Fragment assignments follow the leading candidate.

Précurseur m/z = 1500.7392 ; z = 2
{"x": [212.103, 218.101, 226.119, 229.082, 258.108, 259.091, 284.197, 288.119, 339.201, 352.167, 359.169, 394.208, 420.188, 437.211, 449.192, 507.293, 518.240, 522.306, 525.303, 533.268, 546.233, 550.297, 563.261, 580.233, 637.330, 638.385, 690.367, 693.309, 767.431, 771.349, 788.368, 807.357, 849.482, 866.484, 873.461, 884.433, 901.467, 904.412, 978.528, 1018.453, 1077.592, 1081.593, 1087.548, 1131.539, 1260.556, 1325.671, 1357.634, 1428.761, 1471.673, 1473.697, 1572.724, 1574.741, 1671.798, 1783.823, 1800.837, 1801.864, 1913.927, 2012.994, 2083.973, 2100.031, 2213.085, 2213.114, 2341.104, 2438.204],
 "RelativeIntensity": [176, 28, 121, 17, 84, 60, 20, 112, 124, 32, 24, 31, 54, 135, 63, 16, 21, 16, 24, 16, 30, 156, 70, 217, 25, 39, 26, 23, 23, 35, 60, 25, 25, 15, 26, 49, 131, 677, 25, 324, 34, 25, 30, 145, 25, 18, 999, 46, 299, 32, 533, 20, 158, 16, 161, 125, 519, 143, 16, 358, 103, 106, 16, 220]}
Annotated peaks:
* 449.192 = y3
* 580.233 = y4
* 693.309 = y5
* 807.357 = y6
* 904.412 = y7
* 1018.453 = y8
* 1131.539 = y9
* 1357.634 = y11
* 1471.673 = y12
* 1572.724 = y13
* 1671.798 = y14
* 1800.837 = y15
* 1913.927 = y16
* 2012.994 = y17
* 2100.031 = y18
* 2213.114 = y19
* 2438.204 = y21
* 352.167 = b3
* 563.261 = b5
* 788.368 = b7
* 901.467 = b8
* 1087.548 = b10
* 1428.761 = b13
* 1783.823 = y15-NH3
* 546.233 = b5-NH3
* 771.349 = b7-NH3
* 884.433 = b8-NH3
* 873.461 = a8
* 212.103 = int PN
* 226.119 = int PQ
* 339.201 = int PQI
* 359.169 = int FPN
* 437.211 = int PNPQ
* 525.303 = int PQISV
* 550.297 = int PNPQI
* 637.330 = int PNPQIS
* 638.385 = int PQISVL
Sequence: FGFPNPQISVLEVTNPELNPNIMC[Carbamidomethyl]NR
ID confidence: secure, 99%
Close rivals: none close
Cleavages seen: 18 of 25
From protein: Small ribosomal subunit protein uS3 (rps3p, A0A060HGH8)
Protein's organism: Nitrososphaera viennensis

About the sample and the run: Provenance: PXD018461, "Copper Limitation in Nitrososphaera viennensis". Sample: Nitrososphaera viennensis EN76. Experimental condition: strain: EN76; material: cells; treatment: copper limitation (TETA chelator); time: 13 days; extract: TRIzol protein extract. The peptides come from proteins digested with trypsin. The instrument used was Q Exactive Plus. The software merged each recognised isotope cluster into one peak at charge 1.